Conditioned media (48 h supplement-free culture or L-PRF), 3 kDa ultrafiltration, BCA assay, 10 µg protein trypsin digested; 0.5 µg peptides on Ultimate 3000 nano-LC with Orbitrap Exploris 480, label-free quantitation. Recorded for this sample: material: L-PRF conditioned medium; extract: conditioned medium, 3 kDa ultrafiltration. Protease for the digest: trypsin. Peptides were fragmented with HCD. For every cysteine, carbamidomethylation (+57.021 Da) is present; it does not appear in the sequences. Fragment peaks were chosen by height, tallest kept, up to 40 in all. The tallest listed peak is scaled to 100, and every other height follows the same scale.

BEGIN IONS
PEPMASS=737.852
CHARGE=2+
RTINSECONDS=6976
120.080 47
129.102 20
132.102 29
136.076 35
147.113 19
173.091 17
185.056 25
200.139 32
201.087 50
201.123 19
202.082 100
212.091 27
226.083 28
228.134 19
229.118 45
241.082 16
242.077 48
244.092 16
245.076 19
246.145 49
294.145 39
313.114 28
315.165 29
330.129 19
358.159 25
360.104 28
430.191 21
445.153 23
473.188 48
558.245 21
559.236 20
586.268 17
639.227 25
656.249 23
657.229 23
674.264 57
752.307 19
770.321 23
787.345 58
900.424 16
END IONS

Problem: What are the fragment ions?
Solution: 132.10 [y1 +I], 246.15 [y2 +N], 202.08 [b2 +SN], 315.17 [b3 +L], 430.19 [b4 +D], 559.24 [b5 +E], 674.26 [b6 +D], 787.35 [b7 +I], 900.42 [b8 +I], 228.13 [y2-18], 229.12 [y2-17], 358.16 [y3-17], 558.25 [y5-17], 185.06 [b2-17], 656.25 [b6-18], 657.23 [b6-17], 770.32 [b7-17], 173.09 [internal AE-28], 201.09 [internal AE], 226.08 [internal EN-18], 244.09 [internal EN], 245.08 [internal DE], 330.13 [internal AEE], 360.10 [internal DED], 473.19 [internal LDED]

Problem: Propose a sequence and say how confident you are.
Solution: SNLDEDIIAEENI
Assignment confidence: 0.99